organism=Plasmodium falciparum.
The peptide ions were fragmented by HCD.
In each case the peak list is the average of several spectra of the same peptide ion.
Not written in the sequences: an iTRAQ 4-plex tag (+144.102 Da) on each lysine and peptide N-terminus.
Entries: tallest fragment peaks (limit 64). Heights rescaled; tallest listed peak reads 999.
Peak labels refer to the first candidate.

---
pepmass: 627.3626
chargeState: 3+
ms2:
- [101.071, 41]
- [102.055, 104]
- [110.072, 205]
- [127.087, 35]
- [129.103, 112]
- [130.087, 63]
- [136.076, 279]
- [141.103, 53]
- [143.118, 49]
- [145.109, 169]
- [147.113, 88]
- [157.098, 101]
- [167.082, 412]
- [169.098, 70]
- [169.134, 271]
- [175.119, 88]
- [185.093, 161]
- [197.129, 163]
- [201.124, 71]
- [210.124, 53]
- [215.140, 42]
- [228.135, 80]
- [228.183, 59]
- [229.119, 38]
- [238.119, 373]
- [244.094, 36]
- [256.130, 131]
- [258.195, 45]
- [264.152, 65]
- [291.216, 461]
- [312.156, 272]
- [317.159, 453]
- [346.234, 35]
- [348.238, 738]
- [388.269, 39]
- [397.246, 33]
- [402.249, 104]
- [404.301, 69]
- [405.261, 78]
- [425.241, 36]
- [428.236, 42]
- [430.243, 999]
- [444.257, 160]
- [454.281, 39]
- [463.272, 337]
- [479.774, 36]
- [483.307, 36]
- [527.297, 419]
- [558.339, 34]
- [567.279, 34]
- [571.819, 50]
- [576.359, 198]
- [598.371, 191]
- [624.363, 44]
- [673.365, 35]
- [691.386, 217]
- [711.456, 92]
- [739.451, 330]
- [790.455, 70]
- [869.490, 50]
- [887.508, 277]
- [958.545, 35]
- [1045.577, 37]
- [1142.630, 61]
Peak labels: y1 = 291.216, y2 = 348.238, b2 = 317.159, b3 = 430.243, b4 = 527.297, b6 = 739.451, y4-NH3 = 558.339, y5-NH3 = 673.365, y7-NH3 = 869.490, a3 = 402.249, a6 = 711.456, int. PSA-H2O = 238.119, int. PSA = 256.130, int. PVD = 312.156, int. VIPS = 397.246, int. DLPV = 425.241, int. PSAPVD = 567.279, cleaved tag = 145.109
Candidate sequences: {"GDLPVIPSAPVDLNGK": 0.90}
Modifications: only the fixed ones | Elemental formula: C79[13C]6H142N20[15N]2O25 | Calculated monoisotopic mass: 1879.0658 Da | Bond coverage: 6 of 15 | Order taken from the database: G1-D2, V5-I6, P7-N14